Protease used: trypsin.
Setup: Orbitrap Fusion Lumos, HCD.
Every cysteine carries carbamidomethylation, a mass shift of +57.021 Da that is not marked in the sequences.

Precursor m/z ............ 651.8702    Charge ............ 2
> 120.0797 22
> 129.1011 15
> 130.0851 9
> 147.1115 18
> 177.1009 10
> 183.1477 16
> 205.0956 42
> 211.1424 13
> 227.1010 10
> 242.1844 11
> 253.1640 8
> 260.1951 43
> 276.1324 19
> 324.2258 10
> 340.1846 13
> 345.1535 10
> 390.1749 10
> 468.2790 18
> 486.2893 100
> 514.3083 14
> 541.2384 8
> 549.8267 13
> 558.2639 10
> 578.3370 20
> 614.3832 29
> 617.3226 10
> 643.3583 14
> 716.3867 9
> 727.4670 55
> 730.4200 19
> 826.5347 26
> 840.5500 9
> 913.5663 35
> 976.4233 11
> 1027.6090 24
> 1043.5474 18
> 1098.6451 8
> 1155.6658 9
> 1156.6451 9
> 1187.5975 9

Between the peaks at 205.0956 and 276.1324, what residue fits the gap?
The gap comes to 71.0368. The residue that fits is alanine (A), residue mass 71.0371.

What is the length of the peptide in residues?
Length: 12 residues.

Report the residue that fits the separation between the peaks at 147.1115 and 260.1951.
Here the gap is 113.0836, a match for leucine or isoleucine (L/I) with its residue mass of 113.0841.

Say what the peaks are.
120.08 imm F; 129.10 y1-H2O; 130.09 y1-NH3; 147.11 y1; 177.10 a2; 205.10 b2; 227.10 PE internal; 242.18 y2-H2O; 260.20 y2; 276.13 b3; 340.18 PEI internal; 390.17 b4; 468.28 y4-H2O; 486.29 y4; 514.31 y9²⁺; 549.83 y10²⁺; 558.26 b6-H2O; 578.34 y11²⁺; 614.38 y5; 643.36 precursor-NH3²⁺; 727.47 y6; 826.53 y7; 913.57 y8; 1027.61 y9; 1043.55 b10; 1098.65 y10; 1155.67 y11

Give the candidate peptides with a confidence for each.
FGANSVLKPEIK
How sure: 99%
Runners-up: -

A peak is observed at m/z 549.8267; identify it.
The signal at m/z 549.8267 corresponds to y10²⁺, namely the last 10 residues (ANSVLKPEIK), charge 2+.